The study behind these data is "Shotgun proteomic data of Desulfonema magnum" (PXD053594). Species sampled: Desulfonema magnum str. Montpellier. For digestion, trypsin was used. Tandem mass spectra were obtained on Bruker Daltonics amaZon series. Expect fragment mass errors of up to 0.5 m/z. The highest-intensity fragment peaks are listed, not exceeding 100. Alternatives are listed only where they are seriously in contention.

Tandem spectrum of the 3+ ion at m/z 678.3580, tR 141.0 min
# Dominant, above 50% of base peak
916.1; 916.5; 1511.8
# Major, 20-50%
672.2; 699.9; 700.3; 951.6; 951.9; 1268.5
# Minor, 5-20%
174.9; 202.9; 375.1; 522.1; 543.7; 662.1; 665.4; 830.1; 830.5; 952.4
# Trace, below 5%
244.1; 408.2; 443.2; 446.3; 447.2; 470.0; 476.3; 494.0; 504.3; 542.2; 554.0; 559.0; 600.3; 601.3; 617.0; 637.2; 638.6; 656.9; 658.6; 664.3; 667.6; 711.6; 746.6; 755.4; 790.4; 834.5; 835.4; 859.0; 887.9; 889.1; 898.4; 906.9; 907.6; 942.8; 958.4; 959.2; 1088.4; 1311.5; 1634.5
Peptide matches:
1. MAGDFLAQLPWVNEEGKK - near certain
Elemental formula: C92H141N23O27S | Theoretical neutral mass: 2032.0088 Da | Share of listed intensity explained: 52% | Bonds covered: 10 of 17 | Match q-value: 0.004 | From protein: Phasin domain-containing protein (dnm_047690, A0A975GPD3) | Location: 36-53 | Observed mass: 2032.052 Da | Residues whose order the peaks leave open: P10-V12, N13-K18
Assigned peaks: 543.7 -> y9(2+), 600.3 -> y10(2+), 664.3 -> y11(2+), 700.3 -> y12(2+), 1511.8 -> y13, 830.1 -> y14(2+), 887.9 -> y15(2+), 916.1 -> y16(2+), 951.9 -> y17(2+), 202.9 -> b2, 375.1 -> b4, 522.1 -> b5, 665.4 -> b12(2+), 1311.5 -> b12-H2O, 174.9 -> a2, 672.2 -> parent-H2O(3+)